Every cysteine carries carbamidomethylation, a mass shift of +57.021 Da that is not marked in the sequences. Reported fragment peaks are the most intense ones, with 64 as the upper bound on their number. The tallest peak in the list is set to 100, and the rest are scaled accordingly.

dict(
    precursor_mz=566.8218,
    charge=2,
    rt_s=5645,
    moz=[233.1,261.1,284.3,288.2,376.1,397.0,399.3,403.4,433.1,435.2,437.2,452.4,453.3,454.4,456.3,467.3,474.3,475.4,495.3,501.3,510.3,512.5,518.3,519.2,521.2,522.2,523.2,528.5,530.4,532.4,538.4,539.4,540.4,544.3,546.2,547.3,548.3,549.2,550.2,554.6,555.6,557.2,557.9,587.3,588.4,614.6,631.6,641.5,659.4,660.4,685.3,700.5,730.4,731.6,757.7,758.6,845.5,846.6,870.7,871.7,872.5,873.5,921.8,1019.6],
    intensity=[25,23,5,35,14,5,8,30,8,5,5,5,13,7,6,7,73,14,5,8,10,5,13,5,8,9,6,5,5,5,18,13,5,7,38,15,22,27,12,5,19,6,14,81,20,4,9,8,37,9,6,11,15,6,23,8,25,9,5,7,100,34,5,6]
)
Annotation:
- 233.1: a2
- 261.1: b2
- 288.2: y2
- 376.1: b3
- 403.4: y3
- 433.1: b4
- 456.3: y4-H2O
- 474.3: y4
- 475.4: y4+i
- 510.3: y9²⁺
- 518.3: a5
- 546.2: b5
- 547.3: b5+i
- 557.9: precursor-H2O²⁺
- 587.3: y5
- 588.4: y5+i
- 659.4: b6
- 660.4: b6+i
- 700.5: y6
- 730.4: b7
- 731.6: b7+i
- 845.5: b8
- 846.6: b8+i
- 872.5: y8
- 873.5: y8+i
- 1019.6: y9
Likeliest peptide: LFDGLLADLR, 99%
Molecular formula: C52H85N13O15
Calculated mass: 1131.6288 Da
Error: +0.2 ppm
Matched intensity: 67%
Backbone bonds with an ion: 8 of 9
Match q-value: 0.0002
Protein's organism: Myxococcus xanthus

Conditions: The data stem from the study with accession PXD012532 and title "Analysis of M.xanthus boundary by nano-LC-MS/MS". Sample: Myxococcus xanthus DK 1622. Sample conditions: strain: DK1622; material: colony cells from interaction zone; medium: CTT agar (1.5%); pairing: wild type with wild type (non-boundary); genotype: wild type. The digest was prepared with trypsin. Acquisition details: instrument LTQ Orbitrap Velos, fragmentation CID. Low-resolution MS/MS; allow 0.5 m/z on fragment masses.